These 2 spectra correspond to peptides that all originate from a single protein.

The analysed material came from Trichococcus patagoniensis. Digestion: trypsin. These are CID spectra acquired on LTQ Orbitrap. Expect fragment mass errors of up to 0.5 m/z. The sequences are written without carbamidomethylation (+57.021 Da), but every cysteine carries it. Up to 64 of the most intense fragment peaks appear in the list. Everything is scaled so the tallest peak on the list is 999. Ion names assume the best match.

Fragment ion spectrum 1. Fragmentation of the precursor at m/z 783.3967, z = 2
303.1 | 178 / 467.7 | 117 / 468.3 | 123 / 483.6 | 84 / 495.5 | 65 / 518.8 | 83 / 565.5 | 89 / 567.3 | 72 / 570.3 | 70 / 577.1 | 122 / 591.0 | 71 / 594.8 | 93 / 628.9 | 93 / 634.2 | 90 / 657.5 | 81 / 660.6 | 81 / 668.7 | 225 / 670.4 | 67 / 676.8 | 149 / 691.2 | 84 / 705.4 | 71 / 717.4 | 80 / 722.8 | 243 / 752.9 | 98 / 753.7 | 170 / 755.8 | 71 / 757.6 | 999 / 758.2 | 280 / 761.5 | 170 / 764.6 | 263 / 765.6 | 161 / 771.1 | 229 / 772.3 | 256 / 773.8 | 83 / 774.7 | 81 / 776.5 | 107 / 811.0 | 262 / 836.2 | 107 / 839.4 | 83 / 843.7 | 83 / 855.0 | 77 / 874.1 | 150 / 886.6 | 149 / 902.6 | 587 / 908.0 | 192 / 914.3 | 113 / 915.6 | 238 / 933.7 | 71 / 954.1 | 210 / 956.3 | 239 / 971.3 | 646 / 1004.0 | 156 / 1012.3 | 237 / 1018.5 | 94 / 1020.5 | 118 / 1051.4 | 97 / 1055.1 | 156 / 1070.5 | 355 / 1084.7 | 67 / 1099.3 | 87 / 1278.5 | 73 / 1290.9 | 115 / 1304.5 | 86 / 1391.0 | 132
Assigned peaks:
772.3  y6
914.3  y8
971.3  y9
1070.5  y10
1278.5  b13
577.1  b6-H2O
634.2  b7-H2O
705.4  b8-H2O
567.3  a6
Possible identities:
1. SGMGYVGAANLQELR: 99%

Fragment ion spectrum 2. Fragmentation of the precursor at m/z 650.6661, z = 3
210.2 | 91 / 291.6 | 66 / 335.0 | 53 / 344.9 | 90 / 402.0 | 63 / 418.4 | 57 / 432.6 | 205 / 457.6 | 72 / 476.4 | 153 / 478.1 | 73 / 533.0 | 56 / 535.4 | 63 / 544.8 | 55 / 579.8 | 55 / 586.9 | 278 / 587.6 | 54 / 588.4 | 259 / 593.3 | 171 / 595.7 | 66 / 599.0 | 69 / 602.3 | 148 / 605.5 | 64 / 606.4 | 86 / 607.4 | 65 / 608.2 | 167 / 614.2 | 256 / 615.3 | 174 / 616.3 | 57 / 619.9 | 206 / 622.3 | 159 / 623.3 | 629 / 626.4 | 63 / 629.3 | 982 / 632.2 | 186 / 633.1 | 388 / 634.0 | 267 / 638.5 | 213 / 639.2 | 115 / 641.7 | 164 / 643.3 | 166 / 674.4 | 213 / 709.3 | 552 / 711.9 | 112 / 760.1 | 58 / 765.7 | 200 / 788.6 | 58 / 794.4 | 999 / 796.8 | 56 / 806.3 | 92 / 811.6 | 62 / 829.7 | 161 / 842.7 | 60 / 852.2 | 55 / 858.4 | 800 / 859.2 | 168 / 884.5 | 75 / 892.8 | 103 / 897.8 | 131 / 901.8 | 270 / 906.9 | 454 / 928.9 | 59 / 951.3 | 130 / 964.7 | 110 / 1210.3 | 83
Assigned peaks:
476.4  y8 2+
544.8  y9 2+
588.4  y10 2+
709.3  y12 2+
765.7  y13 2+
794.4  y14 2+
858.4  y16 2+
852.2  b16 2+
608.2  b12-H2O 2+
602.3  y5 or b17 3+
Possible identities:
1. M(+15.99)SGAGLIESHPHDIQITK: 99%

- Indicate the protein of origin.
  Inosine-5'-monophosphate dehydrogenase (guaB, A0A2T5IIF9).

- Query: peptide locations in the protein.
  SGMGYVGAANLQELR (446-460), MSGAGLIESHPHDIQITK (468-485).

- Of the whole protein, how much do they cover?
  covered=33; length=494 residues; coverage=7%